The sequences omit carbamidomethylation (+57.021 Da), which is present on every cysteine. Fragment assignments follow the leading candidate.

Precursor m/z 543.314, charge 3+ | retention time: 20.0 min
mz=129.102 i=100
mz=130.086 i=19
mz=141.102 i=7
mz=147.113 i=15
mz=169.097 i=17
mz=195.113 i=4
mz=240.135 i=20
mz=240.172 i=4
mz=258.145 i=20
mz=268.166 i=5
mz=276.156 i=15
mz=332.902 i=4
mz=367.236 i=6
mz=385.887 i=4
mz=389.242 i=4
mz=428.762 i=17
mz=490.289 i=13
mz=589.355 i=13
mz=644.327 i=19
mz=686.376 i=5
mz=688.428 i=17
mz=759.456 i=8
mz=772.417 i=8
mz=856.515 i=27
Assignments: 129.102 b(2)++ | 856.515 y(8)+ | 258.145 b(4)++ | 644.327 b(5)+ | 130.086 y(1)-NH3+ | 688.428 y(6)+ | 169.097 PA internal | 428.762 y(8)++ | 147.113 y(1)+ | 276.156 y(2)+ | 589.355 y(5)+ | 490.289 y(4)+ | 772.417 b(6)+ | 759.456 y(7)+ | 141.102 PA-CO internal | 367.236 PAVV internal | 686.376 y(12)++ | 268.166 PAV internal | 389.242 y(3)+ | 240.172 b(2)-NH3+
Shortlist:
- KKEEEKPAVVTIEK	confident, 99%
Calculated mass: 1626.9192 Da

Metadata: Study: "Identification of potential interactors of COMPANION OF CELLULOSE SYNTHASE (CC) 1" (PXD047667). Taxonomy: Arabidopsis thaliana. Conditions of this sample: material: seedlings; time: 10 days growth; medium: liquid half-strength Murashige and Skoog with 1% sucrose; extract: microsomal fraction, anti-GFP immunoprecipitation. Enzyme used for proteolysis: trypsin. Run on Q Exactive HF, fragmented with HCD.